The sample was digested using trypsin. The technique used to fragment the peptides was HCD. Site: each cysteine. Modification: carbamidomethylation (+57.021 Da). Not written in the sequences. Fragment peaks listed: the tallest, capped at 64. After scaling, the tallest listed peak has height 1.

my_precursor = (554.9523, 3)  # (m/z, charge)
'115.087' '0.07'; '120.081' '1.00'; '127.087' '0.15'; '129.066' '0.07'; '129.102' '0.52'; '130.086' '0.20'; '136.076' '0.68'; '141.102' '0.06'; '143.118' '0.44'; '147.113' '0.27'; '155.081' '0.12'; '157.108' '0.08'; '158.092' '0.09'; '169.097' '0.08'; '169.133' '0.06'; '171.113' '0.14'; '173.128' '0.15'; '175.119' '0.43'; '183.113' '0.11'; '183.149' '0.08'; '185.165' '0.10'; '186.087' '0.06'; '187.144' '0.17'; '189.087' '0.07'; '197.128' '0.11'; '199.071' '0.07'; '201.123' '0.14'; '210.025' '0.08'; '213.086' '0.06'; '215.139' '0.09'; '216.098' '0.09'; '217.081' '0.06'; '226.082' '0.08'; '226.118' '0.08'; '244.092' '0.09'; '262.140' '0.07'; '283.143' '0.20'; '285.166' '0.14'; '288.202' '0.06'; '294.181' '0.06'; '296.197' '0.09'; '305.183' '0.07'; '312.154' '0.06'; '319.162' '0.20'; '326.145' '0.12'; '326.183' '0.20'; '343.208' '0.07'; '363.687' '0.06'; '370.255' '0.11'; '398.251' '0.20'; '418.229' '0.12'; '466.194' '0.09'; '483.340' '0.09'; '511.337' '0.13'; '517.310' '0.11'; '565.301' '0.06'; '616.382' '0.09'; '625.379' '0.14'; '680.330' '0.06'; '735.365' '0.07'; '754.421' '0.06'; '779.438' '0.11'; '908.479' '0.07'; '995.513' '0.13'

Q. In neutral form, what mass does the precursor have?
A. M = (m/z − 1.00728) × 3 = 1661.835 Da.

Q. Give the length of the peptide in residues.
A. Residue count: 14.

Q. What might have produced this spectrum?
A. RQLLNETNEFVGDK (confident)

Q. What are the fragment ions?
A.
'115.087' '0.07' [?]; '120.081' '1.00' [immonium F]; '127.087' '0.15' [?]; '129.066' '0.07' [?]; '129.102' '0.52' [y(1)-H2O]; '130.086' '0.20' [y(1)-NH3]; '136.076' '0.68' [?]; '141.102' '0.06' [?]; '143.118' '0.44' [?]; '147.113' '0.27' [y(1)]; '155.081' '0.12' [?]; '157.108' '0.08' [?]; '158.092' '0.09' [?]; '169.097' '0.08' [?]; '169.133' '0.06' [?]; '171.113' '0.14' [?]; '173.128' '0.15' [?]; '175.119' '0.43' [?]; '183.113' '0.11' [?]; '183.149' '0.08' [?]; '185.165' '0.10' [?]; '186.087' '0.06' [?]; '187.144' '0.17' [?]; '189.087' '0.07' [?]; '197.128' '0.11' [?]; '199.071' '0.07' [?]; '201.123' '0.14' [?]; '210.025' '0.08' [?]; '213.086' '0.06' [?]; '215.139' '0.09' [?]; '216.098' '0.09' [?]; '217.081' '0.06' [?]; '226.082' '0.08' [?]; '226.118' '0.08' [?]; '244.092' '0.09' [?]; '262.140' '0.07' [y(2)]; '283.143' '0.20' [?]; '285.166' '0.14' [b(2)]; '288.202' '0.06' [?]; '294.181' '0.06' [?]; '296.197' '0.09' [?]; '305.183' '0.07' [?]; '312.154' '0.06' [?]; '319.162' '0.20' [y(3)]; '326.145' '0.12' [?]; '326.183' '0.20' [?]; '343.208' '0.07' [?]; '363.687' '0.06' [?]; '370.255' '0.11' [a(3)]; '398.251' '0.20' [b(3)]; '418.229' '0.12' [y(4)]; '466.194' '0.09' [?]; '483.340' '0.09' [a(4)]; '511.337' '0.13' [b(4)]; '517.310' '0.11' [?]; '565.301' '0.06' [y(5)]; '616.382' '0.09' [?]; '625.379' '0.14' [b(5)]; '680.330' '0.06' [?]; '735.365' '0.07' [?]; '754.421' '0.06' [b(6)]; '779.438' '0.11' [?]; '908.479' '0.07' [?]; '995.513' '0.13' [?]

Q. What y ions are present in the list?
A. y1, y2, y3, y4 and y5.

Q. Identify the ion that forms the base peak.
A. What appears at m/z 120.081 is immonium F, namely the immonium ion of phenylalanine.

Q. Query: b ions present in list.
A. b2, b3, b4, b5 and b6.